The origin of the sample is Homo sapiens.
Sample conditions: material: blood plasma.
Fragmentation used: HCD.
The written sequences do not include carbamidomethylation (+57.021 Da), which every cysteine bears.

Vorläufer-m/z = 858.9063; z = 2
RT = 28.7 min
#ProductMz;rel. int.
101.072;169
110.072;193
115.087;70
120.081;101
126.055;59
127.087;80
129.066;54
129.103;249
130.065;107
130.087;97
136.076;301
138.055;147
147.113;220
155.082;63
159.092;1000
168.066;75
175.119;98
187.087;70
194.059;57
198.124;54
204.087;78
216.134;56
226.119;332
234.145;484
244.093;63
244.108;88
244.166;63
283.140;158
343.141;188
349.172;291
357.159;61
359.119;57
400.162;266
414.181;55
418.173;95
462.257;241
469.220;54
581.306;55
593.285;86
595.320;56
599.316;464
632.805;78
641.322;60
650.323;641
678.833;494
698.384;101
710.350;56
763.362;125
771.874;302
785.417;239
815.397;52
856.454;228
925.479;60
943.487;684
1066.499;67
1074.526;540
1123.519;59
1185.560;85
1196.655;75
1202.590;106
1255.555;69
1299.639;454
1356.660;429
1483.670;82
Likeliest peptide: SSWGPQMSASVHLDSK (confident, 99%)
Modified residues: none | From protein: Apolipoprotein B-100 (APOB, P04114) | Protein positions: 1459-1474 | Taxon: Homo sapiens | Stretches of unproven order: none
Marked peaks:
101.072 → imm(Q)
110.072 → imm(H)
127.087 → GP-CO internal
129.103 → y1-H2O
130.087 → y1-NH3
147.113 → y1
155.082 → GP internal
159.092 → imm(W)
198.124 → PQ-CO internal
216.134 → y2-H2O
226.119 → PQ internal
234.145 → y2
244.108 → WG internal
283.140 → GPQ internal
343.141 → b3-H2O
349.172 → y3
357.159 → PQM internal
400.162 → b4-H2O
414.181 → GPQM internal
418.173 → b4
462.257 → y4
469.220 → WGPQ internal
581.306 → y5-H2O
593.285 → y11-NH3++
599.316 → y5
641.322 → y12-H2O++
650.323 → y12++
678.833 → y13++
698.384 → y6
763.362 → y14-NH3++
771.874 → y14++
785.417 → y7
815.397 → y15++
856.454 → y8
925.479 → y9-H2O
943.487 → y9
1074.526 → y10
1185.560 → y11-NH3
1202.590 → y11
1255.555 → b12
1299.639 → y12
1356.660 → y13
1483.670 → b14